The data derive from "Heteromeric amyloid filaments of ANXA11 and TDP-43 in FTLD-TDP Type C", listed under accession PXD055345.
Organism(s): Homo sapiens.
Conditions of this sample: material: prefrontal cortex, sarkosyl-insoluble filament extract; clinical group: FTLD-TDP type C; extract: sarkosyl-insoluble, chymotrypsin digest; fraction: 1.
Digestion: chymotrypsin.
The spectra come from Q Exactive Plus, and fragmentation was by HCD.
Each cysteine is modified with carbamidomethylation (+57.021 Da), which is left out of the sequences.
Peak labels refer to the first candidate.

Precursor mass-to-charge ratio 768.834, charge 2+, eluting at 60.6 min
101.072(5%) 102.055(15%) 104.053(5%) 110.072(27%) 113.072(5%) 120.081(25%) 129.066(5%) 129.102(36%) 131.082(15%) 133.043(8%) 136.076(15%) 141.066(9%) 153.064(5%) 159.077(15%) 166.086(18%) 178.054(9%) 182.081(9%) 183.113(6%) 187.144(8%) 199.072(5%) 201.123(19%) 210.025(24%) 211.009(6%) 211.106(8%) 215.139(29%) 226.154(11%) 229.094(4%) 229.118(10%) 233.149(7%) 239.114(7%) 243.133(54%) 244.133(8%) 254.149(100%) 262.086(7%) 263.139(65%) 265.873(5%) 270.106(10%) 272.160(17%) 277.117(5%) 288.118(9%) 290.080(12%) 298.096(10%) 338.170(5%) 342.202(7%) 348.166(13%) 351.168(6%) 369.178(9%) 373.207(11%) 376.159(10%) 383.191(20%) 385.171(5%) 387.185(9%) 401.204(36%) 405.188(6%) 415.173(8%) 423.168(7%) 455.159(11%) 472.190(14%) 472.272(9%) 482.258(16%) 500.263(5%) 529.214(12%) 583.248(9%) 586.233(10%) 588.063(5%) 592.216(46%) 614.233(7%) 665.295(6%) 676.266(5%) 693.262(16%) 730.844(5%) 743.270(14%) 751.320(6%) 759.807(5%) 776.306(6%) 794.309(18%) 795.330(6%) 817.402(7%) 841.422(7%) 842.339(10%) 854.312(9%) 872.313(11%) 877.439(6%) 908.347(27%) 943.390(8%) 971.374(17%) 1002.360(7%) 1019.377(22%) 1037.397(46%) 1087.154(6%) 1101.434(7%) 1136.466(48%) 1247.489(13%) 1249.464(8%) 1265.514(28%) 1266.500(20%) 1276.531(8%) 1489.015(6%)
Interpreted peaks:
  254.149 b3-18
  243.133 int IE
  1136.466 y9
  1037.397 y8
  592.216 y4
  401.204 b4
  215.139 int TI
  1265.514 y10
  110.072 immonium H
  908.347 y7
  120.081 immonium F
  1019.377 y8-18
  383.191 b4-18
  201.123 int EV-28
  166.086 y1
  794.309 y6
  272.160 b3
  482.258 b5-18
  693.262 y5
  102.055 immonium E
  131.082 a2
  159.077 b2
  1247.489 y10-18
  290.080 int CE
  455.159 y3
  373.207 a4
  298.096 int HC
  229.118 int EV
  472.272 a5
  141.066 b2-18
  211.106 int EV-18
  133.043 immonium C(cam)
  187.144 int TI-28
  342.202 int IEV
  262.086 int CE-28
  239.114 int TH
  776.306 y6-18
  500.263 b5
  277.117 y2-18
Plausible peptides:
1) GTIEVENTTHCEF	confident, 99%
Formula: C64H97N17O25S
Calculated monoisotopic mass: 1535.6562 Da
Matched intensity: 59%
Cleavages seen: 10 of 12
Protein's organism: Homo sapiens
Residues whose order the peaks leave open: G1-T2, C11-E12